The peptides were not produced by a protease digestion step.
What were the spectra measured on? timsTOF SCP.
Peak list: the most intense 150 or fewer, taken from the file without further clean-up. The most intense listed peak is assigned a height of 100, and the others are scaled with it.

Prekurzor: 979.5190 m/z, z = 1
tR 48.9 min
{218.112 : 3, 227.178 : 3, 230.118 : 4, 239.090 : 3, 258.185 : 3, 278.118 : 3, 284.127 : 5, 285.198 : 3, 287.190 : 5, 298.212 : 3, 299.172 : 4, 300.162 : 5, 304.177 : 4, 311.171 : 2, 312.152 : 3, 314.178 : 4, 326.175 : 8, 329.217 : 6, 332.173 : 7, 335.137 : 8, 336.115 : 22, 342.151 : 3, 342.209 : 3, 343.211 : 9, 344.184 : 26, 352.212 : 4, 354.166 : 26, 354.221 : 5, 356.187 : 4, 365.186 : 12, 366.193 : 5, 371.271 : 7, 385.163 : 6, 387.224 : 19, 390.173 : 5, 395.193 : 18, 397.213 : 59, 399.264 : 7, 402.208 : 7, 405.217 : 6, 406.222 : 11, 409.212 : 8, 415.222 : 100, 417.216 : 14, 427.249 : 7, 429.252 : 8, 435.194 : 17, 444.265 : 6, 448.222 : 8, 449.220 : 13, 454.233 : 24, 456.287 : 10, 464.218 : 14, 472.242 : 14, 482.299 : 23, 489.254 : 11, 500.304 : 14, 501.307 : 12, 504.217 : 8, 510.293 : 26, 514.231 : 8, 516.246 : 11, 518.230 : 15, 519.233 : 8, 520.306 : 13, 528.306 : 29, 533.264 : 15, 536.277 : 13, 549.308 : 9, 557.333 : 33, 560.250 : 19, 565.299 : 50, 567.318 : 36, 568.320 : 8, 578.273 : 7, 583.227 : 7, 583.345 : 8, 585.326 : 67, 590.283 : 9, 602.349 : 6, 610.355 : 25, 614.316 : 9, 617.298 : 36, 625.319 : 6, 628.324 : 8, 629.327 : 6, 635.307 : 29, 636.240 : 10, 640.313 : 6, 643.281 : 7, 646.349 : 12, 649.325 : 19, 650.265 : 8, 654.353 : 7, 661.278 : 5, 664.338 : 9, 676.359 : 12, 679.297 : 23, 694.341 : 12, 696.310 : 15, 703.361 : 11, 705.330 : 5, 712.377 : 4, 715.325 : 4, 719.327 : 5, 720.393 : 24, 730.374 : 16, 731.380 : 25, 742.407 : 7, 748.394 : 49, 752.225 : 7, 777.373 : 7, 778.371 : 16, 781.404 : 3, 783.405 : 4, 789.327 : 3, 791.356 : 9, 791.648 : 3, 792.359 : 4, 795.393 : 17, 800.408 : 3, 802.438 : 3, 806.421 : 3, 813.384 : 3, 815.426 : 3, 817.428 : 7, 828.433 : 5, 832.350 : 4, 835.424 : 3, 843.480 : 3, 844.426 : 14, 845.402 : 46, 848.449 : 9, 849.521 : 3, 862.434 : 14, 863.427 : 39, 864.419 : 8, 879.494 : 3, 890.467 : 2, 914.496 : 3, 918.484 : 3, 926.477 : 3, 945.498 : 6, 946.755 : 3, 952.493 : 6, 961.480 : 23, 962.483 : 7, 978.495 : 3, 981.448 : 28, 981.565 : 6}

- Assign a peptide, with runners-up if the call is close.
  ALTELGYNV
Match probability: 99%
Could also be: none

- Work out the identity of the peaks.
  395.193	y3
565.299	y5
694.341	y6
795.393	y7
415.222	b4
528.306	b5
585.326	b6
748.394	b7
862.434	b8
435.194	y4-17
777.373	y7-18
778.371	y7-17
890.467	y8-18
397.213	b4-18
510.293	b5-18
567.318	b6-18
730.374	b7-18
844.426	b8-18
845.402	b8-17
258.185	a3
387.224	a4
500.304	a5
557.333	a6
720.393	a7
300.162	internal-ELG
326.175	internal-LTE-18
335.137	internal-GYN
344.184	internal-LTE
448.222	internal-LGYN
568.320	b6-18 iso1

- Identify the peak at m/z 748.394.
  The peak at m/z 748.394 is the ion b7, which here means the first 7 residues (ALTELGY), charge 1+.

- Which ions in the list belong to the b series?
  b4, b5, b6, b7 and b8.